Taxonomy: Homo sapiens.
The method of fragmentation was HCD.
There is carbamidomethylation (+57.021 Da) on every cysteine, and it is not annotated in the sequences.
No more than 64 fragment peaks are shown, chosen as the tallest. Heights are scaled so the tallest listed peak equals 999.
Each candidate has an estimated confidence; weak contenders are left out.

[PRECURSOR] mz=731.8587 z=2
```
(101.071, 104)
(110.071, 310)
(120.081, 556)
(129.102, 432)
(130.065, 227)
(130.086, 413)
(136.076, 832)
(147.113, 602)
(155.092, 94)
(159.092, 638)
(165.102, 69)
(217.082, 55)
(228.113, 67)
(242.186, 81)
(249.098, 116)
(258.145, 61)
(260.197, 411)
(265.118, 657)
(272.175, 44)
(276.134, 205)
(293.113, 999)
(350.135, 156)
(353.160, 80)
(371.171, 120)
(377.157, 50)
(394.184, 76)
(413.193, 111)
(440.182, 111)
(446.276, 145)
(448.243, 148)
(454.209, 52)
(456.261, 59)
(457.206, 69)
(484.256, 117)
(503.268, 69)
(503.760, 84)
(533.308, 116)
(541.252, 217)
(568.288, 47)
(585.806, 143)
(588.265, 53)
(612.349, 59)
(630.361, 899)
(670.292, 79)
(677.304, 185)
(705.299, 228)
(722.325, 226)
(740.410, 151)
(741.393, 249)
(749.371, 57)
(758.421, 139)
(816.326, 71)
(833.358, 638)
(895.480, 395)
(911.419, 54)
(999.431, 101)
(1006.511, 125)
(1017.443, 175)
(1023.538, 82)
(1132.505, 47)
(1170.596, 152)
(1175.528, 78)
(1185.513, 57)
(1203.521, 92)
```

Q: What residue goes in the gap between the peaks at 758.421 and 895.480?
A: Peak-to-peak difference 137.059; matches histidine (H), residue mass 137.059.

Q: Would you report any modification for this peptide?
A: Modifications to report: none.

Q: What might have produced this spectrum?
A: YEFQHQPSWLK
Probability: 99%

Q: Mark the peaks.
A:
147.113: y1
260.197: y2
446.276: y3
533.308: y4
630.361: y5
758.421: y6
895.480: y7
448.243: y7(2+)
1023.538: y8
1170.596: y9
585.806: y9(2+)
293.113: b2
440.182: b3
705.299: b5
833.358: b6
1017.443: b8
1203.521: b9
129.102: y1-18
130.086: y1-17
242.186: y2-18
612.349: y5-18
740.410: y6-18
741.393: y6-17
1006.511: y8-17
503.268: y8-18(2+)
503.760: y8-17(2+)
816.326: b6-17
999.431: b8-18
1185.513: b9-18
265.118: a2
677.304: a5
1175.528: a9
276.134: int FQ
353.160: int PSW-18
371.171: int PSW
394.184: int QHQ
413.193: int FQH
484.256: int PSWL
541.252: int FQHQ
101.071: imm. Q
110.071: imm. H
120.081: imm. F
136.076: imm. Y
159.092: imm. W

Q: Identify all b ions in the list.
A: b2, b3, b5, b6, b8 and b9.